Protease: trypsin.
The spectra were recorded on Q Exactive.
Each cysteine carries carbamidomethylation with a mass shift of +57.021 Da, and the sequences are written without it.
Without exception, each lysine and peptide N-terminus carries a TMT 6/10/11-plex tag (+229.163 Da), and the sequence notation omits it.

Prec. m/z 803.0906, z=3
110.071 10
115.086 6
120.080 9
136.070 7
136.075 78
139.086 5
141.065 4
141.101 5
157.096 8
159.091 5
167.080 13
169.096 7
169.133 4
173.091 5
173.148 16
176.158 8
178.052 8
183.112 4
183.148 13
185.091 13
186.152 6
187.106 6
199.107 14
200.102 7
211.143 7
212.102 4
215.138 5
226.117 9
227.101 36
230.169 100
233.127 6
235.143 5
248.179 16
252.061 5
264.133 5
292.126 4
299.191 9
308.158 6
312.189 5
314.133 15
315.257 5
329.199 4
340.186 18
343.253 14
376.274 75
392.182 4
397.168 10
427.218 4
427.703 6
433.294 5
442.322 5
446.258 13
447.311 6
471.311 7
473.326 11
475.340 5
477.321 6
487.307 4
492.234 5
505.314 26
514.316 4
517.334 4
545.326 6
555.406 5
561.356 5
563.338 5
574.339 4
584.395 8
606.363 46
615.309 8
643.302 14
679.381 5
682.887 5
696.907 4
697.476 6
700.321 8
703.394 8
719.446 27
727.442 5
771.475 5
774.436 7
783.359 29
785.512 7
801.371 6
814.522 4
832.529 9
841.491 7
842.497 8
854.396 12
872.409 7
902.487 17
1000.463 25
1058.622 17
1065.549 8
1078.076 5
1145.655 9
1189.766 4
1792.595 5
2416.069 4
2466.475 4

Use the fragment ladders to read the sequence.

The neutral mass of the precursor (m/z 803.0906, 3+) is 2406.250 Da.

Start at 19.018 (water plus a proton) and follow the y series from the C-terminus:
y1 376.274: +357.256 = K(+229.16)
y2 505.314: +129.040 = E
y3 606.363: +101.049 = T
y4 719.446: +113.083 = L/I
y5 832.529: +113.083 = L/I
y7 1058.622: +226.093 = a gap that could be E + P
y8 1145.655: +87.033 = S
From the final y ion to the full peptide (MH+): 1261.60 = a stretch of undetermined residues

For the b series, read from the N-terminus and start from a proton (1.007):
b1 397.168: +396.161 = S(+79.97) with the terminal +229.16
b3 643.302: +246.134 = a gap that could be F + V
b4 700.321: +57.019 = G
b5 801.371: +101.050 = T
b6 872.409: +71.038 = A
b7 1000.463: +128.054 = Q

Between the cleavages of b 1000.463 and y 1145.655, by the precursor mass: 262.15 = a gap that could be V + Y

Result: S(+79.97)[246.134]GTAQ[262.15]S[226.093]LLTEK, incomplete where a mass is shown. L is written for L/I.

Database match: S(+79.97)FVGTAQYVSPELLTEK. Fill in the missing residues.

FV weighs 246.137, for the gap of 246.134.
YV weighs 262.132, for the gap of 262.15.
PE weighs 226.095, for the gap of 226.093.
Calculated mass 2406.249 Da; observed 2406.250 Da.

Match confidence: 99%
Fragment assignments:
immonium F: 120.08
immonium Y: 136.08
int. VG: 157.10
int. SP-H2O: 167.08
int. VS-H2O: 169.10
int. TA: 173.09
int. SP: 185.09
int. VS: 187.11
int. PE-CO: 199.11
int. AQ: 200.10
int. LT: 215.14
int. PE: 227.10
tag ion: 230.17
int. QY-CO: 264.13
int. QY: 292.13
int. SPE: 314.13
int. PEL: 340.19
y1: 376.27
b1: 397.17
int. SPEL: 427.22
b2-H3PO4: 446.26
y2-H2O: 487.31
y2: 505.31
b3-H3PO4: 545.33
y3: 606.36
a3: 615.31
b3: 643.30
b4: 700.32
b5-H3PO4: 703.39
y4: 719.45
b6-H3PO4: 774.44
b5-H2O: 783.36
b5: 801.37
y5-H2O: 814.52
y5: 832.53
b6-H2O: 854.40
b6: 872.41
b7-H3PO4: 902.49
b7: 1000.46
y7: 1058.62
b8-H3PO4: 1065.55
y8: 1145.66